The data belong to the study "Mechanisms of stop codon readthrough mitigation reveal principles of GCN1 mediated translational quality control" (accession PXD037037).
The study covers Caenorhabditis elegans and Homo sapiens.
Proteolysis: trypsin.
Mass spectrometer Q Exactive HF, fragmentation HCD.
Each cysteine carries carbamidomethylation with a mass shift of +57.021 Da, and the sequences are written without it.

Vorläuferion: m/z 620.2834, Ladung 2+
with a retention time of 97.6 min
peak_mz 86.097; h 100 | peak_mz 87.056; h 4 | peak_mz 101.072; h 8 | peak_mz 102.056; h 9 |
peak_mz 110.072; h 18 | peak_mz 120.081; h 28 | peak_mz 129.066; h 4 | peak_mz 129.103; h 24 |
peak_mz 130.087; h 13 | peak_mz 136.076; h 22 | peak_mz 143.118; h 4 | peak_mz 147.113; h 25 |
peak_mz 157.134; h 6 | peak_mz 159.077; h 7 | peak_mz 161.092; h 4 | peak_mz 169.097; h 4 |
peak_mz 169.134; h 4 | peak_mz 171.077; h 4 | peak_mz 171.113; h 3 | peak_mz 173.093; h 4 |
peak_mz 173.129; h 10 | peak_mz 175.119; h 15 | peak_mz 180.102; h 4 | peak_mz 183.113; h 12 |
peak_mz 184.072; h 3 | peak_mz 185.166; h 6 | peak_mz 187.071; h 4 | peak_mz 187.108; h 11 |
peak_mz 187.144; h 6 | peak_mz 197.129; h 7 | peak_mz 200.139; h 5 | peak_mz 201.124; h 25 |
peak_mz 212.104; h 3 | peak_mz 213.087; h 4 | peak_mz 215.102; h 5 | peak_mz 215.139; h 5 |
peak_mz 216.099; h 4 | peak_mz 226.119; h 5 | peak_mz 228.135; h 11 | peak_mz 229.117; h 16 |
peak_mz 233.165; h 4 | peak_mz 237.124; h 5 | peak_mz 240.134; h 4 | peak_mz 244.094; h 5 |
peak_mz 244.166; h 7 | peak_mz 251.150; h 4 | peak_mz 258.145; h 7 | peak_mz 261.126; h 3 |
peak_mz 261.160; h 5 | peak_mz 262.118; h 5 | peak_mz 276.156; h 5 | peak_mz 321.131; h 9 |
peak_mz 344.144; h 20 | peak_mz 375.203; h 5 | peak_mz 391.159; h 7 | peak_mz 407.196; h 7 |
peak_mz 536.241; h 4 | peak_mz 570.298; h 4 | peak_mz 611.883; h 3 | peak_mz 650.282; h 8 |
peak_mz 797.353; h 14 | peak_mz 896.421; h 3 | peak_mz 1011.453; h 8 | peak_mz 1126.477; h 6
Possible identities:
#1 LDDVFNEMEK, probability 99%
Mods: none | Molecular formula: C53H82N12O20S | Theoretical neutral mass: 1238.5489 Da | Error: +2.7 ppm | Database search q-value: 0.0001 | Protein: Endophilin-A homolog (unc-57, B1V8A0) | Residues: 29-38 | Measured neutral mass: 1238.552 Da
Fragment ions: [(86.097, "immonium L/I"), (87.056, "immonium N"), (102.056, "immonium E"), (120.081, "immonium F"), (129.103, "y(1)-H2O"), (130.087, "y(1)-NH3"), (147.113, "y(1)"), (187.108, "int(DV-CO)"), (201.124, "a(2)"), (215.102, "int(DV)"), (216.099, "int(NE-CO)"), (229.117, "b(2)"), (244.094, "int(NE)"), (258.145, "y(2)-H2O"), (262.118, "int(FN)"), (276.156, "y(2)"), (344.144, "b(3)"), (391.159, "int(FNE)"), (407.196, "y(3)"), (536.241, "y(4)"), (650.282, "y(5)"), (797.353, "y(6)"), (896.421, "y(7)"), (1011.453, "y(8)"), (1126.477, "y(9)")]